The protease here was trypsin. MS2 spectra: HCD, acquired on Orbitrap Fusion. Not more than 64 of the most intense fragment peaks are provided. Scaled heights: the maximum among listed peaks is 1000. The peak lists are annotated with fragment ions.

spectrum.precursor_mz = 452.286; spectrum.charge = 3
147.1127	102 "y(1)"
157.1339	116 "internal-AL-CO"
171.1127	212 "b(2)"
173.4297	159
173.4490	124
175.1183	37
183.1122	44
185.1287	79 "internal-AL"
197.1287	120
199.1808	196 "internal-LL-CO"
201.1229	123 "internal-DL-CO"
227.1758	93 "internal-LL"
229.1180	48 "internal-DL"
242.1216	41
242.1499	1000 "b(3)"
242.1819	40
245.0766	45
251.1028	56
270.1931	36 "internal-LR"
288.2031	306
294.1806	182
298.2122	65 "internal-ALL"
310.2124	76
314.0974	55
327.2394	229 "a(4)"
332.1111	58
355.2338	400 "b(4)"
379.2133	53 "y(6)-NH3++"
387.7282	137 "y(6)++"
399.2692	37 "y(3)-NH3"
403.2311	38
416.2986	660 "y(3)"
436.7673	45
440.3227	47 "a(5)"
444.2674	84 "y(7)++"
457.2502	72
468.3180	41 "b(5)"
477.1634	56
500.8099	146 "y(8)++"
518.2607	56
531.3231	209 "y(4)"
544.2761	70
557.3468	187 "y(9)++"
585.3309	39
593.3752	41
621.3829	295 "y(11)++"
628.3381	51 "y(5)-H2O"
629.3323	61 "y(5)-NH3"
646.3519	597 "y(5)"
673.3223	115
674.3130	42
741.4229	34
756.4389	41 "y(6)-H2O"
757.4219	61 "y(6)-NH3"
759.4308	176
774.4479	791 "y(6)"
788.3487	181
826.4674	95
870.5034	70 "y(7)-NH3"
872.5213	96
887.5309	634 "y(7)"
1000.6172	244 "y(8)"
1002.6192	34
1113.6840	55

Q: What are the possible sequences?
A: IGALLIKDDLRK 0.99

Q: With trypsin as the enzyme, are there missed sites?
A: 2 found, after K7 and R11.

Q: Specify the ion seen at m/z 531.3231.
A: The ion y(4) gives the peak at m/z 531.3231; it corresponds to the last 4 residues (DLRK), charge 1+.

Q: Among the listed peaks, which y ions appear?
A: y1, y3, y4, y5, y6, y7, y8, y9 and y11.

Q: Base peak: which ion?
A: m/z 242.1499, ion b(3), the first 3 residues (IGA), charge 1+.